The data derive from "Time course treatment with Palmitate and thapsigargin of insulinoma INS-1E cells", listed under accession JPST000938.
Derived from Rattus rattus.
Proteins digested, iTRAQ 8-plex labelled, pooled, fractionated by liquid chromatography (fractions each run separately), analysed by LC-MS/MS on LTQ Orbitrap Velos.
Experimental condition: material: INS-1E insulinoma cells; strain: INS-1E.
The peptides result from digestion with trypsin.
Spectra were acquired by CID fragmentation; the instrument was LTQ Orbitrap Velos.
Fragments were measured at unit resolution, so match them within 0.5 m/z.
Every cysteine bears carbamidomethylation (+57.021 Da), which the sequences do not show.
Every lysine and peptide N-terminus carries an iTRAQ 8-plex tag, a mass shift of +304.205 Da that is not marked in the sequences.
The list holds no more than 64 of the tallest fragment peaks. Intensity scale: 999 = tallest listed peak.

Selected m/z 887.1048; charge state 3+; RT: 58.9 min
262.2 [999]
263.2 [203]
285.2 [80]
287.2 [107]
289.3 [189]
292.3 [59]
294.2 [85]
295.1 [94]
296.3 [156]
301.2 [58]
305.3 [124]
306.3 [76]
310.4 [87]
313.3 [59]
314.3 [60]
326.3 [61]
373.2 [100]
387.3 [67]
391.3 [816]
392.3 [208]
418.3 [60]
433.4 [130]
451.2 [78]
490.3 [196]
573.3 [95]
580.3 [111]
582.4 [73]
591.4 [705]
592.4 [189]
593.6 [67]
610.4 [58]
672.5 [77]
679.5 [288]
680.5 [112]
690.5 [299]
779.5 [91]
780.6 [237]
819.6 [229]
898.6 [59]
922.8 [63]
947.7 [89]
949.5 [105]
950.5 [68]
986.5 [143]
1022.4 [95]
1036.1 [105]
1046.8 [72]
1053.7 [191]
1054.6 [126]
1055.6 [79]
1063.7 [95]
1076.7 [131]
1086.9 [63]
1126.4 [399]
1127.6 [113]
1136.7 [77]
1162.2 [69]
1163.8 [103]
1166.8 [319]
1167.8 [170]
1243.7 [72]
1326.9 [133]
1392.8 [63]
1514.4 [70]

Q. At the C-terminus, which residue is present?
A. R, that is, arginine.

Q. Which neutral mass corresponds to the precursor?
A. Subtract 1.00728 from the m/z and multiply the result by 3: 2658.293 Da.

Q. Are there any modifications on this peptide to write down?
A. Modifications to report: none.

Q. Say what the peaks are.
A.
| m/z | ion |
|---|---|
| 262.2 | y2 |
| 391.3 | y3 |
| 490.3 | y4 |
| 591.4 | y5 |
| 296.3 | y5 2+ |
| 690.5 | y6 |
| 819.6 | y7 |
| 947.7 | y8 |
| 433.4 | b1 |
| 580.3 | b2 |
| 679.5 | b3 |
| 780.6 | b4 |
| 1053.7 | b6 |
| 1166.8 | b7 |
| 1326.9 | b8 |
| 373.2 | y3-H2O |
| 573.3 | y5-H2O |
| 672.5 | y6-H2O |
| 1126.4 | b16-H2O 2+ |
| 1076.7 | y9 or b15-H2O 2+ |
| 392.3 | y3 13C |
| 592.4 | y5 13C |
| 680.5 | b3 13C |
| 1054.6 | b6 13C |
| 1167.8 | b7 13C |

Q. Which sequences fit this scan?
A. QFVTCILCQEEQEVTVESR
Match confidence: secure, 99%

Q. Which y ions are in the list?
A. y2, y3, y4, y5, y6, y7 and y8.

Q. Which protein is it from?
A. E3 ubiquitin-protein ligase (Ubr2, D5MTH0, Rattus norvegicus), residues 1104 to 1122 (shared; other genes: 1).